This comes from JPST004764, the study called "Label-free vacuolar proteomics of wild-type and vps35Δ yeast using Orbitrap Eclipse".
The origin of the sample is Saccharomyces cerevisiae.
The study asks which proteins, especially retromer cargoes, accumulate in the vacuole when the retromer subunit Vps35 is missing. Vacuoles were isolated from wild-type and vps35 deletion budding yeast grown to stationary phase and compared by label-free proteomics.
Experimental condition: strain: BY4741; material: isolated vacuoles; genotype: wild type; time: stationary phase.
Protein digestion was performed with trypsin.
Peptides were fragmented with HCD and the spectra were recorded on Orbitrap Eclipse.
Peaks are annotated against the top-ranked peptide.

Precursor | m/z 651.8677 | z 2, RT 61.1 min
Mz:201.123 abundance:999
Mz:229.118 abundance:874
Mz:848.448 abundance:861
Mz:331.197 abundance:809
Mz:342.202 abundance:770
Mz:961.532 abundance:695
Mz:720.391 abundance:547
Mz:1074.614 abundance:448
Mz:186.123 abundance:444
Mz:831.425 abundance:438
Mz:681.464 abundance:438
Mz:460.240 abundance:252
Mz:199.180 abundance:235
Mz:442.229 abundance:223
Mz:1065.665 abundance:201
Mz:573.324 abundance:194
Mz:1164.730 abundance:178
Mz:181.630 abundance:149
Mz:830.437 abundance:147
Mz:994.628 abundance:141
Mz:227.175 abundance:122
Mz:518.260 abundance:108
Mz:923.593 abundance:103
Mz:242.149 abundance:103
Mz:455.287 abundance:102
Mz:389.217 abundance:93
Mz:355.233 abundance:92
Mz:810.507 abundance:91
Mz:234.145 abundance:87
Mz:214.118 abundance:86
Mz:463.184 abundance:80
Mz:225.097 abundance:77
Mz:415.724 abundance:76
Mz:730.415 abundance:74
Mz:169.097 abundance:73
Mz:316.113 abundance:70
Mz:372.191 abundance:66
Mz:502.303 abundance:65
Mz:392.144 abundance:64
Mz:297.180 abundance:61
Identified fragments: 234.145 y2 | 331.197 y3 | 460.240 y4 | 573.324 y5 | 720.391 y6 | 848.448 y7 | 961.532 y8 | 1074.614 y9 | 229.118 b2 | 342.202 b3 | 455.287 b4 | 730.415 b6 | 442.229 y4-H2O | 830.437 y7-H2O | 831.425 y7-NH3 | 415.724 y7-H2O^2 | 201.123 a2 | 199.180 internal IL-CO | 227.175 internal IL | 242.149 internal IQ | 355.233 internal LIQ | 389.217 internal IQF | 502.303 internal LIQF | 518.260 internal QFLE
Interpretation: DILIQFLEPSK
Probability correct: 99%
Other contenders: none
Modifications: none | Calculated monoisotopic mass: 1301.7231 Da | Matched intensity: 78% | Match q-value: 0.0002 | Neutral mass: 1301.721 Da | Residues the ladder does not order: D1-I2, S10-K11